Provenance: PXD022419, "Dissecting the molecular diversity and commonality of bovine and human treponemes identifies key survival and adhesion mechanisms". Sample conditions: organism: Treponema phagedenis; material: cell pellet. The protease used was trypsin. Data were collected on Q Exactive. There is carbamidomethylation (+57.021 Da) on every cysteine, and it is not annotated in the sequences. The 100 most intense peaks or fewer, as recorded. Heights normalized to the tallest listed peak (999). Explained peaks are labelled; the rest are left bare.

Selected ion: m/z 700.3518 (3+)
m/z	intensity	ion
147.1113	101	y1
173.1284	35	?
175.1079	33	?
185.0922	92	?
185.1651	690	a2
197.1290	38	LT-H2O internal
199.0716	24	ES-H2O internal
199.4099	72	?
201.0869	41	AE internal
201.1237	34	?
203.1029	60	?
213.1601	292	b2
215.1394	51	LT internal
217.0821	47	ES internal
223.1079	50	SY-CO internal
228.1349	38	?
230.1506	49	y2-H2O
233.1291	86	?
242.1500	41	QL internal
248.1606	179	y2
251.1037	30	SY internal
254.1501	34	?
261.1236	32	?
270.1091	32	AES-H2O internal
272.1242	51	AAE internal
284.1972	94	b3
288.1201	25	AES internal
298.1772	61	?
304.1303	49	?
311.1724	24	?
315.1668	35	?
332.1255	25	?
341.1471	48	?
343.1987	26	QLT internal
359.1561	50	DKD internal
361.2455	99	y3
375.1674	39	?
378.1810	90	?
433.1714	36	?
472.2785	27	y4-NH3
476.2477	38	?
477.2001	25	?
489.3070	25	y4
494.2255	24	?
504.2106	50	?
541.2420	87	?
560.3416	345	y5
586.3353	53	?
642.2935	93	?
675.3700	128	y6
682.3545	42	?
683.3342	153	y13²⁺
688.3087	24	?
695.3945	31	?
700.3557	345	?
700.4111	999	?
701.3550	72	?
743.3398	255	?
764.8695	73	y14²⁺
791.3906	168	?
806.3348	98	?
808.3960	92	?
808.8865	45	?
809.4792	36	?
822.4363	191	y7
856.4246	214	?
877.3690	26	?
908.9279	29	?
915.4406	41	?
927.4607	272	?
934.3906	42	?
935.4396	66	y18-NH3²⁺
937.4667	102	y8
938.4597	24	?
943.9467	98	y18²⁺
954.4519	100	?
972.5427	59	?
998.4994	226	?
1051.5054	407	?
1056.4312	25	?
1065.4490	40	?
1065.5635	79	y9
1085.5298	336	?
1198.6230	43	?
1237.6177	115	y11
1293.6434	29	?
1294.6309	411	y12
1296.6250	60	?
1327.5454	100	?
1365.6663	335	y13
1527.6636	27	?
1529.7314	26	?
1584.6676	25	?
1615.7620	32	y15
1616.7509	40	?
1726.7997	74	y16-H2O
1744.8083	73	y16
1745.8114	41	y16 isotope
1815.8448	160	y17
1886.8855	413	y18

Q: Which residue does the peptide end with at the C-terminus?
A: K = lysine.

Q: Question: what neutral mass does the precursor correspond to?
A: (m/z − 1.00728) × 3 = 2098.034 Da.

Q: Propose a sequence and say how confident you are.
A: IVAAESYAGGDKDFN[Deamidated]AQLTK
Confidence: very strong, 99%

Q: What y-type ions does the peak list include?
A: y1, y2, y3, y4, y5, y6, y7, y8, y9, y11, y12, y13, y14, y15, y16, y17 and y18.

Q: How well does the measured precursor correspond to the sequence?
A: The theoretical m/z is 700.3479, which gives an error of +5.6 ppm.

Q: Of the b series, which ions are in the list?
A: b2 and b3.

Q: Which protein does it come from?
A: Receptor family ligand-binding protein (TPHV1_500009, A0A0B7H1S7, Treponema phagedenis), residues 204 to 223; number of other genes with the same peptide: 1.